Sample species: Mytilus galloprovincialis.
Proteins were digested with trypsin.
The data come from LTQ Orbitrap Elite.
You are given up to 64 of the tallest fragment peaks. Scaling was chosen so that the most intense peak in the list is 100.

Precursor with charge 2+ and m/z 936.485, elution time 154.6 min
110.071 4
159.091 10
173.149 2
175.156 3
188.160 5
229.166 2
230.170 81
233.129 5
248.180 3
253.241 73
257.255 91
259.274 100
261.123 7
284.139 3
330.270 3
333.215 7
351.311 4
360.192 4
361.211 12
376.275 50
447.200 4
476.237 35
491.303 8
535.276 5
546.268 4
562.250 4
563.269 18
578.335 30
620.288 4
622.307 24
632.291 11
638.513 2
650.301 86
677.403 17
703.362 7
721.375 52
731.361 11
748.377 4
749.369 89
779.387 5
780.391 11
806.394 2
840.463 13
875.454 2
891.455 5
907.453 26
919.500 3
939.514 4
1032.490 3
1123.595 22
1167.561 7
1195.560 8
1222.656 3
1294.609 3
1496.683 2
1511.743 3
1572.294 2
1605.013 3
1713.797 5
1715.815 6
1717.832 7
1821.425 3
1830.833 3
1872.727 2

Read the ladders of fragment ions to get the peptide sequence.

Precursor: m/z 936.485; charge: 2+; neutral mass: 1870.955 Da.

Beginning at water plus a proton (19.018), read the y ions from the C-terminus:
y1 376.275: +357.257 = K(+229.16)
y2 491.303: +115.028 = D
y3 578.335: +87.032 = S
y4 677.403: +99.068 = V
y5 840.463: +163.060 = Y
y7 1123.595: +283.132 = a gap consistent with P + W
y8 1222.656: +99.061 = V
y(n) 1511.743: +289.087 = a gap consistent with C(+57.02) + E
Final y -> MH+: 360.22 = M with the terminal +229.16

The b ladder begins at 1.007 (a proton) and is read from the N-terminus:
b1 361.211: +360.204 = M with the terminal +229.16
b2 476.237: +115.026 = D
b3 563.269: +87.032 = S
b4 650.301: +87.032 = S
b5 749.369: +99.068 = V
b7 1032.490: +283.121 = a gap consistent with P + W
b8 1195.560: +163.070 = Y
b(n) 1496.683: +301.123 = a gap consistent with D + W
Last b -> MH+ - H2O (whole peptide): 357.27 = K(+229.16)

Putting the steps together: [TMT6plex]-MDSSV(283.121 Da)YVSDK[TMT6plex]. This is not a full sequence.

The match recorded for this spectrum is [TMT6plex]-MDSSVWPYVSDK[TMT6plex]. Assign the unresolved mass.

283.121 = WP (calculated 283.132)
The whole peptide comes to 1870.954 Da, against 1870.955 measured.

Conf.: very strong
Fragment assignments: y1+ = 376.28, y2+ = 491.30, y3+ = 578.34, y4+ = 677.40, y5+ = 840.46, y7+ = 1123.60, y8+ = 1222.66, y11+ = 1511.74, b1+ = 361.21, b2+ = 476.24, b3+ = 563.27, b4+ = 650.30, b5+ = 749.37, b7+ = 1032.49, b8+ = 1195.56, b11+ = 1496.68, y6-H2O+ = 919.50, b4-H2O+ = 632.29, b5-H2O+ = 731.36, a1+ = 333.22, a3+ = 535.28, a4+ = 622.31, a5+ = 721.38, int PY-CO = 233.13, int PY = 261.12, int WP = 284.14, int PYV = 360.19, int WPY = 447.20, int VWPY = 546.27, int PYVSD = 562.25, immonium W = 159.09, tag ion = 230.17